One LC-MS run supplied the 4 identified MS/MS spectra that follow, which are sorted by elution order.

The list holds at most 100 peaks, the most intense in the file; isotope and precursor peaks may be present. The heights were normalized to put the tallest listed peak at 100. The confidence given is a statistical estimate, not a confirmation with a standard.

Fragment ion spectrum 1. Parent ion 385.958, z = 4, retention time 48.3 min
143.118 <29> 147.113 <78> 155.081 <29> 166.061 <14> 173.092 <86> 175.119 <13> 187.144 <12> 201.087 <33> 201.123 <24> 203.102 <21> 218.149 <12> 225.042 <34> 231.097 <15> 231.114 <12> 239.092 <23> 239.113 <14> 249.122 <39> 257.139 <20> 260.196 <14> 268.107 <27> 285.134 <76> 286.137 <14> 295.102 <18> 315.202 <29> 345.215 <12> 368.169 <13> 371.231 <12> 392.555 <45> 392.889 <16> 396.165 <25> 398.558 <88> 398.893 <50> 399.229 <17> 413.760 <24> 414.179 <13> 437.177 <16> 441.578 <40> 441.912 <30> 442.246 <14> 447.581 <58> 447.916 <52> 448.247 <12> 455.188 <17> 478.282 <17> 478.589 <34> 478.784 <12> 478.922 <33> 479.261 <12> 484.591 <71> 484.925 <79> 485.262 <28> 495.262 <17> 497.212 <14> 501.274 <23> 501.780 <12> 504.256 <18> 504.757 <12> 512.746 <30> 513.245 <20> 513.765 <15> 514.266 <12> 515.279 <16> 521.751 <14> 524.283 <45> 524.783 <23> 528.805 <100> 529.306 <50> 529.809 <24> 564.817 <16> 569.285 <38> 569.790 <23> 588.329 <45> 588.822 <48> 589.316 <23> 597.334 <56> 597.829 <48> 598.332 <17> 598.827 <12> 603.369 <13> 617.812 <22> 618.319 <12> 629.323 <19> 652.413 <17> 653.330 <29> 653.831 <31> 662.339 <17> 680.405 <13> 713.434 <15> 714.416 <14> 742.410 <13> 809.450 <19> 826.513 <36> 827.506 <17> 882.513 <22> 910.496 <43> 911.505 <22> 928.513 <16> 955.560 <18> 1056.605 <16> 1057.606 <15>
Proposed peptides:
1. AEFHTELERLPAK - 99%
Source protein: 26S proteasome non-ATPase regulatory subunit 8 (PSMD8, P48556) | Residues: 206-218 | Neutral mass: 1539.803 Da | Residues whose order the peaks leave open: A1-E2, E8-L10
Matched peaks:
147.113,y1
218.149,y2
315.202,y3
713.434,y6
826.513,y7
413.760,y7^2
955.560,y8
478.282,y8^2
1056.605,y9
528.805,y9^2
597.334,y10^2
398.558,y10^3
447.581,y11^3
201.087,b2
662.339,b11^2
201.123,y2-17
588.329,y10-18^2
588.822,y10-17^2
653.330,b11-18^2
653.831,b11-17^2
173.092,a2
396.165,internal EFH-18
414.179,internal EFH
398.893,y10^3 isotope
399.229,y10^3 2nd isotope
447.916,y11^3 isotope
448.247,y11^3 2nd isotope
478.784,y8^2 isotope
529.306,y9^2 isotope
529.809,y9^2 2nd isotope
1057.606,y9 isotope

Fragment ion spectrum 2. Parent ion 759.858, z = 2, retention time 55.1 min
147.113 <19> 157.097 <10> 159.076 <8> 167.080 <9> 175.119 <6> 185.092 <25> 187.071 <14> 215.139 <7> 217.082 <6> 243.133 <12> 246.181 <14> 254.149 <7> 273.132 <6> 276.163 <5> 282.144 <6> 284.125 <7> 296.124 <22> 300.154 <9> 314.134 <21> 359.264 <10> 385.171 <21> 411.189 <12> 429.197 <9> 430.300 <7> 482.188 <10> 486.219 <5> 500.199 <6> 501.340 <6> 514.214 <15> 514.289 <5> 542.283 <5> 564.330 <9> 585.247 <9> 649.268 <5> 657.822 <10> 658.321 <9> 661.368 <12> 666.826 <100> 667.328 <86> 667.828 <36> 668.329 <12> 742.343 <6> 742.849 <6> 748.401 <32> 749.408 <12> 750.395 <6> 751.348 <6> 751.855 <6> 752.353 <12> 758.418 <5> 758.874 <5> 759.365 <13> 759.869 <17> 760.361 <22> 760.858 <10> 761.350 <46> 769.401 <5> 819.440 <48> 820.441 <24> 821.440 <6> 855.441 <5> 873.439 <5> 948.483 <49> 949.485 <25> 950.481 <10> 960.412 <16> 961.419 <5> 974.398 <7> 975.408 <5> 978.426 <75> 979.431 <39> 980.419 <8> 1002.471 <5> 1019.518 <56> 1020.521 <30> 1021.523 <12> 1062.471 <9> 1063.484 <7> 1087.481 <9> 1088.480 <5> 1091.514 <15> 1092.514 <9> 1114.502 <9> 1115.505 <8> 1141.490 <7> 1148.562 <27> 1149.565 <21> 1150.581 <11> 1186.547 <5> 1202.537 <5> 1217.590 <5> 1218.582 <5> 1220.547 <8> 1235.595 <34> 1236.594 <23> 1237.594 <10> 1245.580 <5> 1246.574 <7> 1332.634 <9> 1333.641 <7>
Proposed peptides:
1. DAPSEAEASC[+57.0215]AALVK - 99%
Source protein: Flap endonuclease 1 (FEN1, P39748) | Residues: 154-168 | Neutral mass: 1517.701 Da | Residues whose order the peaks leave open: D1-A2
Matched peaks:
147.113,y1
246.181,y2
359.264,y3
430.300,y4
501.340,y5
661.368,y6
748.401,y7
819.440,y8
948.483,y9
1019.518,y10
1148.562,y11
1235.595,y12
1332.634,y13
666.826,y13^2
187.071,b2
284.125,b3
500.199,b5
1217.590,y12-18
657.822,y13-18^2
482.188,b5-18
159.076,a2
751.348,precursor-17^2
157.097,internal PS-28
167.080,internal PS-18
185.092,internal PS
217.082,internal SE
296.124,internal PSE-18
314.134,internal PSE
385.171,internal APSE
514.214,internal PSEAE
585.247,internal PSEAEA
658.321,y13-18^2 isotope
667.328,y13^2 isotope
667.828,y13^2 2nd isotope
668.329,y13^2 3rd isotope
749.408,y7 isotope
751.855,precursor-17^2 isotope
820.441,y8 isotope
821.440,y8 2nd isotope
949.485,y9 isotope
950.481,y9 2nd isotope
1020.521,y10 isotope
1021.523,y10 2nd isotope
1149.565,y11 isotope
1236.594,y12 isotope
1237.594,y12 2nd isotope
1333.641,y13 isotope

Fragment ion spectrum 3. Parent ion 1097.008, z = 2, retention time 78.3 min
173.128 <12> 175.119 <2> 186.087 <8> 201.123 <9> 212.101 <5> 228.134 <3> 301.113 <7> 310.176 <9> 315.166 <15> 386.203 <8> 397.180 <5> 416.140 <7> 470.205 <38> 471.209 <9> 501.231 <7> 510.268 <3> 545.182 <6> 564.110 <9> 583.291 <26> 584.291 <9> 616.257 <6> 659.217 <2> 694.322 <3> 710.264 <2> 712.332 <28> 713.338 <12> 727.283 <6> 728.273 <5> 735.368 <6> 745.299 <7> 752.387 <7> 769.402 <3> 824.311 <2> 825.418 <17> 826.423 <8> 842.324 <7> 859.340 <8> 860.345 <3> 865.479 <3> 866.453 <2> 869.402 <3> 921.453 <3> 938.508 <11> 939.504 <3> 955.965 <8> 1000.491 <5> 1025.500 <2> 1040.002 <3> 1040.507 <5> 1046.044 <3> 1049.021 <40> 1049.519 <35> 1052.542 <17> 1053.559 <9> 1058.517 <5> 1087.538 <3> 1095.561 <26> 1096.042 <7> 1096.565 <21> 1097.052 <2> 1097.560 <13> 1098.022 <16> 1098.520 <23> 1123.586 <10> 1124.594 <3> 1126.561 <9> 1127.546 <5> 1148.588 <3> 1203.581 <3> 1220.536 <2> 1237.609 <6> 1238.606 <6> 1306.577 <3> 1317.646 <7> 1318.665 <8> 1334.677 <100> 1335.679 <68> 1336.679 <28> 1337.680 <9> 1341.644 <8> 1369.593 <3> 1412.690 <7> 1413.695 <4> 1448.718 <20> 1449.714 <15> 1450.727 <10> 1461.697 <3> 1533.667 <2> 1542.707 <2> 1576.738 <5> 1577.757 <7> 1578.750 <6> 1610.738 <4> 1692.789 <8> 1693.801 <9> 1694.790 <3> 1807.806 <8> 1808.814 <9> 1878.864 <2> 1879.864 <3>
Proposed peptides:
1. SLNADDENPNANLLEIC[+57.0215]YK - 99%
Source protein: Serine/threonine-protein phosphatase 6 regulatory subunit 1 (PPP6R1, Q9UPN7) | Residues: 596-614 | Neutral mass: 2192.001 Da | Residues whose order the peaks leave open: S1-L2, Y18-K19
Matched peaks:
310.176,y2
470.205,y3
583.291,y4
712.332,y5
825.418,y6
938.508,y7
1052.542,y8
1123.586,y9
1237.609,y10
1334.677,y11
1448.718,y12
1577.757,y13
1692.789,y14
1807.806,y15
1878.864,y16
201.123,b2
315.166,b3
386.203,b4
501.231,b5
616.257,b6
745.299,b7
859.340,b8
1610.738,b15
694.322,y5-18
1317.646,y11-17
727.283,b7-18
728.273,b7-17
842.324,b8-17
173.128,a2
186.087,internal NA
212.101,internal NP
228.134,internal LN
301.113,internal NAD
397.180,internal NPNA
416.140,internal NADD
510.268,internal PNANL
471.209,y3 isotope
584.291,y4 isotope
713.338,y5 isotope
826.423,y6 isotope
860.345,b8 isotope
939.504,y7 isotope
1124.594,y9 isotope
1238.606,y10 isotope
1335.679,y11 isotope
1336.679,y11 2nd isotope
1337.680,y11 3rd isotope
1449.714,y12 isotope
1450.727,y12 2nd isotope
1578.750,y13 isotope
1693.801,y14 isotope
1808.814,y15 isotope
1879.864,y16 isotope

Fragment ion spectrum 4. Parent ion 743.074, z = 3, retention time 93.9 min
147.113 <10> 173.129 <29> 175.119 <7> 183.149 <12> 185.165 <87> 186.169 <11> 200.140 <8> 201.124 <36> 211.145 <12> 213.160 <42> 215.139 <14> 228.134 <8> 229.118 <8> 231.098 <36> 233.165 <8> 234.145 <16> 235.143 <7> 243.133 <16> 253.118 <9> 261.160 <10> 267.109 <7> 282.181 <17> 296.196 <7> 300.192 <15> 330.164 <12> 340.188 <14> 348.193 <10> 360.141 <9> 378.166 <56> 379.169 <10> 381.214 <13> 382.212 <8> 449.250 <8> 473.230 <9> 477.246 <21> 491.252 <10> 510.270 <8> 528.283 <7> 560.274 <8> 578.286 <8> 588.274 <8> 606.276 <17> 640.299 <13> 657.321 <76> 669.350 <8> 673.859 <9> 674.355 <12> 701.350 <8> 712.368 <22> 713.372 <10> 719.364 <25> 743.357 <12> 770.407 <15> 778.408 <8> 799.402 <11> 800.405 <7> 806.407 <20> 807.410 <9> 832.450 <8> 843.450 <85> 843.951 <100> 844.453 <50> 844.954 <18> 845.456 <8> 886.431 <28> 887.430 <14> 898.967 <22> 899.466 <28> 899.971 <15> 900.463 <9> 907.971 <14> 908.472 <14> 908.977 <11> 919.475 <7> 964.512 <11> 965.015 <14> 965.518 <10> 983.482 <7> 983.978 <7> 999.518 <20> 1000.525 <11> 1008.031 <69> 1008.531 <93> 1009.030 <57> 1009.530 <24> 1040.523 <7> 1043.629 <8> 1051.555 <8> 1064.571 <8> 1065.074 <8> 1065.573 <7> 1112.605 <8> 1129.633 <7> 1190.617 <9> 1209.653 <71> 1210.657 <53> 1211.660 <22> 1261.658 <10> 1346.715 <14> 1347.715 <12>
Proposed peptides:
1. VLSLEPLEHPLISSPSFFSK - 99%
Source protein: Telomere-associated protein RIF1 (RIF1, Q5UIP0) | Residues: 454-473 | Neutral mass: 2226.200 Da | Residues whose order the peaks leave open: P6-E8, P15-S16
Matched peaks:
147.113,y1
234.145,y2
381.214,y3
528.283,y4
712.368,y6
799.402,y7
886.431,y8
999.518,y9
1112.605,y10
1209.653,y11
1346.715,y12
673.859,y12^2
843.450,y15^2
907.971,y16^2
964.512,y17^2
1008.031,y18^2
1064.571,y19^2
213.160,b2
300.192,b3
510.270,y4-18
491.252,y9-18^2
898.967,y16-18^2
899.466,y16-17^2
282.181,b3-18
185.165,a2
173.129,internal LS-28
183.149,internal PL-28
201.124,internal LS
211.145,internal PL
215.139,internal LE-28
243.133,internal LE
267.109,internal EH
330.164,internal SLE
340.188,internal LEP
477.246,internal PLEH
186.169,a2 isotope
674.355,y12^2 isotope
713.372,y6 isotope
800.405,y7 isotope
843.951,y15^2 isotope
844.453,y15^2 2nd isotope
844.954,y15^2 3rd isotope
887.430,y8 isotope
899.971,y16-17^2 isotope
908.472,y16^2 isotope
908.977,y16^2 2nd isotope
965.015,y17^2 isotope
965.518,y17^2 2nd isotope
1000.525,y9 isotope
1008.531,y18^2 isotope
1009.030,y18^2 2nd isotope
1009.530,y18^2 3rd isotope
1065.074,y19^2 isotope
1065.573,y19^2 2nd isotope
1210.657,y11 isotope
1211.660,y11 2nd isotope
1347.715,y12 isotope

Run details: In terms of species, the sample is from Homo sapiens. Conditions of this sample: strain: NB4; material: cells; medium: RPMI-1640; method: label-free nanoLC-MS/MS, Q Exactive, Top10 HCD. Fragment ions were generated by HCD.